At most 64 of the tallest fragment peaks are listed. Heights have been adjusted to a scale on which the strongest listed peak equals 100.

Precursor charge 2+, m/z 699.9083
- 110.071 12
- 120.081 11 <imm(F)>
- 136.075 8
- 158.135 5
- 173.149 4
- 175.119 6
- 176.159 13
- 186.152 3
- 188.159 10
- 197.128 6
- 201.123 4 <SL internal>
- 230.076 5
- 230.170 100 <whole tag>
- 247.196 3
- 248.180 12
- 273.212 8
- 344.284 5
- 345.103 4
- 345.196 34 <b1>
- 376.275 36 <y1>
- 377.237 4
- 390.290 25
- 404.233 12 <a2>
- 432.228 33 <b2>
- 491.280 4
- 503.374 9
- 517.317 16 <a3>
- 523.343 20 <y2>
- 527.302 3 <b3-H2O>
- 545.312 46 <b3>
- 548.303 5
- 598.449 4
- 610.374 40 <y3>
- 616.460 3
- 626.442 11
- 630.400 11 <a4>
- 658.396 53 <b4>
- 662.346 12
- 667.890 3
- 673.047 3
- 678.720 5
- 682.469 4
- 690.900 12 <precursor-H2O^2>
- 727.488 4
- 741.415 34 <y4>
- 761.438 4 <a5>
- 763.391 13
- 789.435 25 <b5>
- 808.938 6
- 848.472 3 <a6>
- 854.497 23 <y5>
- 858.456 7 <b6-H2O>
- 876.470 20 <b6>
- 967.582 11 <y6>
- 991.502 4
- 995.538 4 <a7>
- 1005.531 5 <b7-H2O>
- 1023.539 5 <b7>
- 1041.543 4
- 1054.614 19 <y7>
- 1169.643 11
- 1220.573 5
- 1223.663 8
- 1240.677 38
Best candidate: [TMT6plex]-DSLLMSFK[TMT6plex]
Confidence: secure
Calculated monoisotopic mass: 1397.7994 Da
Precursor mass error: +1.9 ppm
Explained intensity: 67%
Organism: Nematostella vectensis
Measured neutral mass: 1397.802 Da

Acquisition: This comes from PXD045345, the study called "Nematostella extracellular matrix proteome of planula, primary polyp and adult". Sample: Nematostella vectensis. The study defines the extracellular matrix proteome (matrisome) of the sea anemone Nematostella vectensis and how it changes across life stages. Decellularized mesoglea from planula larvae (3 dpf), primary polyps (10 dpf) and adults was analysed in biological triplicates by TMT9plex quantitative proteomics with high pH fractionation. Recorded for this sample: material: decellularized mesoglea (extracellular matrix). Proteolysis: trypsin. The mass spectrometer used for acquisition was Q Exactive.